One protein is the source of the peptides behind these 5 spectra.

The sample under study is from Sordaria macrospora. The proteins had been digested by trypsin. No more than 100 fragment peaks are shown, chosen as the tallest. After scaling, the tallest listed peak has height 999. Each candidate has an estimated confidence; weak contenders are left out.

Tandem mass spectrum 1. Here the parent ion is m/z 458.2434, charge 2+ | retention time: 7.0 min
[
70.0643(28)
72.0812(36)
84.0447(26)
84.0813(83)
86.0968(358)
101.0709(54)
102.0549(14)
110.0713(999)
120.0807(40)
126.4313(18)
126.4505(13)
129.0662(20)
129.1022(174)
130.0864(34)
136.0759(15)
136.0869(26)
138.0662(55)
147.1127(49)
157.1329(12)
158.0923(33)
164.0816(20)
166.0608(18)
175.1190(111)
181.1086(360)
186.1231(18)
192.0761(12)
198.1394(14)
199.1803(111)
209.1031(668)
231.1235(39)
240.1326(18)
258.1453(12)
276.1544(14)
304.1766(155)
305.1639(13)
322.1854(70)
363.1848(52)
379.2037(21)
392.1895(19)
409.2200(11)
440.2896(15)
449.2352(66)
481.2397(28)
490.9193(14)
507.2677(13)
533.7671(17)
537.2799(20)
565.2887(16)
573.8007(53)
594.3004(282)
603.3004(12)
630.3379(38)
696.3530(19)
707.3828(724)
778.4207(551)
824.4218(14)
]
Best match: HALGQSFR
Match probability: 99%
What each peak is:
84.0447 → imm Q-NH3
86.0968 → imm L/I
101.0709 → imm Q
110.0713 → imm H
120.0807 → imm F
158.0923 → y(1)-NH3
175.1190 → y(1)
181.1086 → a(2)
209.1031 → b(2)
304.1766 → b(3)-H2O
305.1639 → y(2)-NH3
322.1854 → b(3)
392.1895 → y(3)-NH3
409.2200 → y(3)
449.2352 → p-H2O++
507.2677 → b(5)
537.2799 → y(4)
594.3004 → b(6)
707.3828 → y(6)
778.4207 → y(7)

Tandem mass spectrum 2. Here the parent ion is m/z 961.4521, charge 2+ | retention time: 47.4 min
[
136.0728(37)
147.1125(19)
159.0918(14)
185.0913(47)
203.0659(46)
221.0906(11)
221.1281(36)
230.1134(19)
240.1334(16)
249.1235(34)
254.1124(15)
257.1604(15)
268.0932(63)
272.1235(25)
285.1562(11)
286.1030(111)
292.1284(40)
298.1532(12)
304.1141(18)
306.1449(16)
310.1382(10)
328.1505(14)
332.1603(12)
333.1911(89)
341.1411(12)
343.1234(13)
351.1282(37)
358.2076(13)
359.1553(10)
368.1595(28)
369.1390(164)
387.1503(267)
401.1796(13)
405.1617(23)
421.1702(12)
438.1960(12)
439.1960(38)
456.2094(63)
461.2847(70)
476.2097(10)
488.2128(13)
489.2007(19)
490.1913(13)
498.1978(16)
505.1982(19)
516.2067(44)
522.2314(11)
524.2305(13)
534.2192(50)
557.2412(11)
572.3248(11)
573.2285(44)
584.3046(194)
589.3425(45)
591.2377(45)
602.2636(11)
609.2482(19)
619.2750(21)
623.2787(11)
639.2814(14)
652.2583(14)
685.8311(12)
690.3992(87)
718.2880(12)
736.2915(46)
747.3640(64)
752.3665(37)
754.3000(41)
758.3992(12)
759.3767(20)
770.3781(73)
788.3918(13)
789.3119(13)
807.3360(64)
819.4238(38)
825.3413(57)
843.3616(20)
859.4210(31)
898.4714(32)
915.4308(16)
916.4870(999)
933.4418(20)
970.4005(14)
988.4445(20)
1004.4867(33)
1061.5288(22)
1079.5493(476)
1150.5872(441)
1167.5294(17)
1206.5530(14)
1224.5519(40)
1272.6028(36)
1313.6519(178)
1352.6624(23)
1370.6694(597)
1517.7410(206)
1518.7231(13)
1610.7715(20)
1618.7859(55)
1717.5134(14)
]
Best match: DSTTFGYAYPETQKWK
Match probability: 99%
What each peak is:
136.0728 → imm Y
147.1125 → y(1)
159.0918 → imm W
203.0659 → b(2)
221.0906 → int. GY
221.1281 → int. TF-CO
230.1134 → int. TQ
249.1235 → int. TF
257.1604 → int. QK
286.1030 → b(3)-H2O
292.1284 → int. GYA
304.1141 → b(3)
306.1449 → int. TFG
310.1382 → int. PET-H2O
328.1505 → int. PET
332.1603 → int. AYP
333.1911 → y(2)
358.2076 → int. TQK
359.1553 → int. ETQ
368.1595 → int. FGY
387.1503 → b(4)-H2O
405.1617 → b(4)
439.1960 → int. FGYA
456.2094 → int. PETQ
461.2847 → y(3)
534.2192 → b(5)-H2O
572.3248 → y(4)-NH3
584.3046 → int. PETQK
589.3425 → y(4)
591.2377 → b(6)-H2O
609.2482 → b(6)
685.8311 → y(11)++
690.3992 → y(5)
754.3000 → b(7)-H2O
759.3767 → y(12)++
770.3781 → int. PETQKW
819.4238 → y(6)
825.3413 → b(8)-H2O
843.3616 → b(8)
898.4714 → y(7)-H2O
916.4870 → y(7)
1061.5288 → y(8)-H2O
1079.5493 → y(8)
1150.5872 → y(9)
1313.6519 → y(10)
1352.6624 → y(11)-H2O
1370.6694 → y(11)
1517.7410 → y(12)
1618.7859 → y(13)

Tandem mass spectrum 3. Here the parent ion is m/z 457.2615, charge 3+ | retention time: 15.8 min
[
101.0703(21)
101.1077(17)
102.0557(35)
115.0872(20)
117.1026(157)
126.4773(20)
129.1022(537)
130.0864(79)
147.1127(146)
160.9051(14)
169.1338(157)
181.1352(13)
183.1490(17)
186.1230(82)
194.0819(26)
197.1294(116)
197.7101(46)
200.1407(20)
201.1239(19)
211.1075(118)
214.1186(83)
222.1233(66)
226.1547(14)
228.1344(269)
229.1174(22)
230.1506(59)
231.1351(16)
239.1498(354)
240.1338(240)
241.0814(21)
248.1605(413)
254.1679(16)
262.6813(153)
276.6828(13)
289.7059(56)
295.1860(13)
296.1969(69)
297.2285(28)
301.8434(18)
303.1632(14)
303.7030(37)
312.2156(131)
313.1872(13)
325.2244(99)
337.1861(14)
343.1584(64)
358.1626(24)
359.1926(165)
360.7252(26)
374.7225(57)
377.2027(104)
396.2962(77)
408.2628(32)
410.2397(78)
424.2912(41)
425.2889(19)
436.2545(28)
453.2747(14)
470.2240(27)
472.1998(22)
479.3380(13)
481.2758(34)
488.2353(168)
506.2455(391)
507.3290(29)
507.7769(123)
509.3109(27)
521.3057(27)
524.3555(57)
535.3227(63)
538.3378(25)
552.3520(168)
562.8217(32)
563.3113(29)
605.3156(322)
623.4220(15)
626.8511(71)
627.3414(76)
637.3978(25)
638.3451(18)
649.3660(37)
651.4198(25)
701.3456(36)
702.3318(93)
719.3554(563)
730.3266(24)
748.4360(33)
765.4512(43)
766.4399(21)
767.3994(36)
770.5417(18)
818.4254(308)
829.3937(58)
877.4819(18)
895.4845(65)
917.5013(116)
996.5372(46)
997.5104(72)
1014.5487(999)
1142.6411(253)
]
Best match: VQKPVVNVEETK
Match probability: 99%
What each peak is:
101.0703 → imm Q
101.1077 → imm K
102.0557 → imm E
129.1022 → y(1)-H2O
130.0864 → y(1)-NH3
147.1127 → y(1)
169.1338 → int. PV-CO
186.1230 → int. VN-CO
197.1294 → int. PV
200.1407 → a(2)
201.1239 → int. VE-CO
211.1075 → b(2)-NH3
214.1186 → int. VN
226.1547 → int. KP
228.1344 → b(2)
229.1174 → int. VE
230.1506 → y(2)-H2O
231.1351 → y(2)-NH3
248.1605 → y(2)
276.6828 → b(5)++
296.1969 → int. PVV
303.1632 → y(5)++
313.1872 → int. VVN
325.2244 → int. KPV
343.1584 → int. NVE
358.1626 → int. VEE
359.1926 → y(3)-H2O
374.7225 → b(7)-NH3++
377.2027 → y(3)
410.2397 → int. PVVN
424.2912 → int. KPVV
436.2545 → b(4)-NH3
488.2353 → y(4)-H2O
506.2455 → y(4)
507.7769 → y(9)++
509.3109 → int. PVVNV
524.3555 → a(5)
535.3227 → b(5)-NH3
552.3520 → b(5)
562.8217 → y(10)-H2O++
563.3113 → y(10)-NH3++
605.3156 → y(5)
623.4220 → a(6)
626.8511 → y(11)-H2O++
627.3414 → y(11)-NH3++
651.4198 → b(6)
701.3456 → y(6)-H2O
702.3318 → y(6)-NH3
719.3554 → y(6)
748.4360 → b(7)-NH3
818.4254 → y(7)
917.5013 → y(8)
996.5372 → y(9)-H2O
997.5104 → y(9)-NH3
1014.5487 → y(9)
1142.6411 → y(10)

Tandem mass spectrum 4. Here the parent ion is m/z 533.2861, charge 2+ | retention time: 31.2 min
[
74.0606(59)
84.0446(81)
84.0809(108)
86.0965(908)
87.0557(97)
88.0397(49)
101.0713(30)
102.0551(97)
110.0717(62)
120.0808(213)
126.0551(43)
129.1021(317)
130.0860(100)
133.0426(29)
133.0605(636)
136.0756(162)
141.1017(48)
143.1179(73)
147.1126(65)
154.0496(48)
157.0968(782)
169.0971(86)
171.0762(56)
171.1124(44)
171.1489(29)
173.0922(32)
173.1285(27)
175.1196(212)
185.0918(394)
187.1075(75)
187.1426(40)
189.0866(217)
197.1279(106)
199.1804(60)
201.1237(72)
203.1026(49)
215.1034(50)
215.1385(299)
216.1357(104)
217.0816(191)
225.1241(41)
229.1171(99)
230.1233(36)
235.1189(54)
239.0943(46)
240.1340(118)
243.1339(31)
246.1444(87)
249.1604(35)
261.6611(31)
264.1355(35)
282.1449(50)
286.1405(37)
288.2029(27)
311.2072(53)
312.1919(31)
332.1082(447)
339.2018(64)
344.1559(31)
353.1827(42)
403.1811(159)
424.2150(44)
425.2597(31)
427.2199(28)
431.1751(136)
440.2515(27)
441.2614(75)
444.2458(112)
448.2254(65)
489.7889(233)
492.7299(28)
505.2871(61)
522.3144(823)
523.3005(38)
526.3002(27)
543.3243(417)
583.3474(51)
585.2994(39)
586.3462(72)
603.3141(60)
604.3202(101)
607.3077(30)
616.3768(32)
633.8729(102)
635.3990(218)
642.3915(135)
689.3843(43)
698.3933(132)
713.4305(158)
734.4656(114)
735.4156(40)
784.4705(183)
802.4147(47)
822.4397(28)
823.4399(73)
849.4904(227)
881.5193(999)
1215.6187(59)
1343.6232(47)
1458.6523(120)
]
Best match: SEDVIPHLR
Match probability: 99%
What each peak is:
84.0446 → imm E-H2O
86.0965 → imm L/I
88.0397 → imm D
102.0551 → imm E
110.0717 → imm H
175.1196 → y(1)
189.0866 → a(2)
217.0816 → b(2)
261.6611 → y(4)++
288.2029 → y(2)
332.1082 → b(3)
403.1811 → a(4)
425.2597 → y(3)
431.1751 → b(4)
505.2871 → y(4)-NH3
522.3144 → y(4)
635.3990 → y(5)
734.4656 → y(6)
849.4904 → y(7)
Likely co-fragmented peptide: SPPAAVPAISR/2 at m/z 533.31, with b(2) 185.0918, b(3) 282.1449, b(4) 353.1827, b(5) 424.2150, y(5) 543.3243, y(6) 642.3915, y(7) 713.4305, y(8) 784.4705, y(9) 881.5193

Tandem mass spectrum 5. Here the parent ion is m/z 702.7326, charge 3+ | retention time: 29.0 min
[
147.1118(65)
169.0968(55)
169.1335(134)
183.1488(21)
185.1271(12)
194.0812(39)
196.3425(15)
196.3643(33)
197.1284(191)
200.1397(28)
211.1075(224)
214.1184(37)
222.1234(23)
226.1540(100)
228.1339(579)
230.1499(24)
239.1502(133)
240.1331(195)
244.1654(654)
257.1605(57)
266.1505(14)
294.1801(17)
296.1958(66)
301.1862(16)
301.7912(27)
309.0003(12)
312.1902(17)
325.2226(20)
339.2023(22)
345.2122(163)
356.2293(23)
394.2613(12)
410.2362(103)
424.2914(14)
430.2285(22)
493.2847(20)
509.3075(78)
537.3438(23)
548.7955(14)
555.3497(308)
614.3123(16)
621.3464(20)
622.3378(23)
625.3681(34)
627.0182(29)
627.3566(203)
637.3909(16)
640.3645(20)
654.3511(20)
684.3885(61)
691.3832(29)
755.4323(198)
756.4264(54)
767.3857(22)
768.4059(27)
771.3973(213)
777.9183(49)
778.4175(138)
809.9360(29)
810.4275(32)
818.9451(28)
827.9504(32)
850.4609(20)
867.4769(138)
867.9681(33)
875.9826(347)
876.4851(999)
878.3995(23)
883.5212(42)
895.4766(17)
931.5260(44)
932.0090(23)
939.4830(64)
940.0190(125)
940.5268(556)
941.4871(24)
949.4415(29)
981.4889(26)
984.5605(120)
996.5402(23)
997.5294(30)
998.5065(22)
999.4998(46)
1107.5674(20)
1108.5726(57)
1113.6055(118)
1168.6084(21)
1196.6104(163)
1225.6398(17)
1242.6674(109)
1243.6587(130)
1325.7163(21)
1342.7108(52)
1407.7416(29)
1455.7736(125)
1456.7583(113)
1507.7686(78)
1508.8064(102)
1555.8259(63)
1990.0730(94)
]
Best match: VQKPVVNVEETKAEPITPK
Match probability: 99%
What each peak is:
147.1118 → y(1)
169.1335 → int. PV-CO
197.1284 → int. PV
200.1397 → a(2)
211.1075 → b(2)-NH3
214.1184 → int. VN
226.1540 → y(2)-H2O
228.1339 → b(2)
230.1499 → int. TK
244.1654 → y(2)
257.1605 → int. QK
294.1801 → int. PIT-H2O
296.1958 → int. PVV
301.1862 → int. TKA
312.1902 → int. PIT
325.2226 → int. KPV
339.2023 → b(3)-NH3
345.2122 → y(3)
356.2293 → b(3)
410.2362 → int. PVVN
424.2914 → int. KPVV
509.3075 → int. PVVNV
537.3438 → y(5)-H2O
548.7955 → y(10)-NH3++
555.3497 → y(5)
627.0182 → y(17)+++
684.3885 → y(6)
755.4323 → y(7)
777.9183 → y(14)++
818.9451 → y(15)-NH3++
867.4769 → y(16)-NH3++
875.9826 → y(16)++
883.5212 → y(8)
931.5260 → y(17)-NH3++
932.0090 → b(17)++
940.0190 → y(17)++
984.5605 → y(9)
1113.6055 → y(10)
1225.6398 → y(11)-NH3
1242.6674 → y(11)
1455.7736 → y(13)
1990.0730 → y(18)-NH3
Likely co-fragmented peptide: KAETPSPVSTPAPAPAAEAAGGK/3 at m/z 702.37, with b(4) 430.2285, b(6) 614.3123, y(9) 771.3973, b(8) 810.4275, y(11) 939.4830, b(10) 998.5065

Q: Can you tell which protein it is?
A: tyrosinase (SMACR_01459, A0A8S8ZTB1).

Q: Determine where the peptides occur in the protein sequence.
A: DSTTFGYAYPETQKWK (442-457), VQKPVVNVEETK (544-555), VQKPVVNVEETKAEPITPK (544-562), HALGQSFR (590-597), SEDVIPHLR (670-678).

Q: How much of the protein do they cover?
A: Coverage 7% (52/744 residues).